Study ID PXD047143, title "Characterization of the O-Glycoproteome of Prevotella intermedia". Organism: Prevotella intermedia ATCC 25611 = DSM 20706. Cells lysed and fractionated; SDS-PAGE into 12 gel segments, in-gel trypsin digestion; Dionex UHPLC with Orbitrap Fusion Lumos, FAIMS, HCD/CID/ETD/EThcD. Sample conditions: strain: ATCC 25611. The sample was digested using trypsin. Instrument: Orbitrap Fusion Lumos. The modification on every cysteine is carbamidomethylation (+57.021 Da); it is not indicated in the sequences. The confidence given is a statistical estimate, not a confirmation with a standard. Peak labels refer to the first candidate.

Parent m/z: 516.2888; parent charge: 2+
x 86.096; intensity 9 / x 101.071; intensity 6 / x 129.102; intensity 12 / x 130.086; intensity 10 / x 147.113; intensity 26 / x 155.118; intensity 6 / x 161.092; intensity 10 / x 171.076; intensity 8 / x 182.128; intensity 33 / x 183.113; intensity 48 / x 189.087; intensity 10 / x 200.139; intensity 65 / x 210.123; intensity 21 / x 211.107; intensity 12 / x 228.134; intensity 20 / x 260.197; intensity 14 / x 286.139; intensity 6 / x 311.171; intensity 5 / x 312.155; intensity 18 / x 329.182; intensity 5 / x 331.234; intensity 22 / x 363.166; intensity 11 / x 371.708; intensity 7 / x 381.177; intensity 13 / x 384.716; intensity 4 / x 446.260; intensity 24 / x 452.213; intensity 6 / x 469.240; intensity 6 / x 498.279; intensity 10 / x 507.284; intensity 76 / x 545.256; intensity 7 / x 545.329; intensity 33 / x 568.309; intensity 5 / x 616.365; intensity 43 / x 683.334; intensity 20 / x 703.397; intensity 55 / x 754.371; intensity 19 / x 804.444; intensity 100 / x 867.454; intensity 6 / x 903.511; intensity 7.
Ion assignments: 147.113 -> y1, 260.197 -> y2, 331.234 -> y3, 446.260 -> y4, 545.329 -> y5, 616.365 -> y6, 703.397 -> y7, 804.444 -> y8, 903.511 -> y9, 228.134 -> b2, 329.182 -> b3, 129.102 -> y1-H2O, 130.086 -> y1-NH3, 210.123 -> b2-H2O, 211.107 -> b2-NH3, 311.171 -> b3-H2O, 312.155 -> b3-NH3, 469.240 -> b5-H2O, 568.309 -> b6-H2O, 683.334 -> b7-H2O, 754.371 -> b8-H2O, 867.454 -> b9-H2O, 101.071 -> a1, 200.139 -> a2, 507.284 -> precursor-H2O(2+), 161.092 -> internal TS-CO, 171.076 -> internal TS-H2O, 189.087 -> internal TS, 286.139 -> internal AVD, 86.096 -> imm. L/I
Match: QVTSAVDALK [99%]
Formula: C44H78N12O16 | Calculated mass: 1030.5659 Da | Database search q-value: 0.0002 | Observed mass: 1030.563 Da | Order taken from the database: none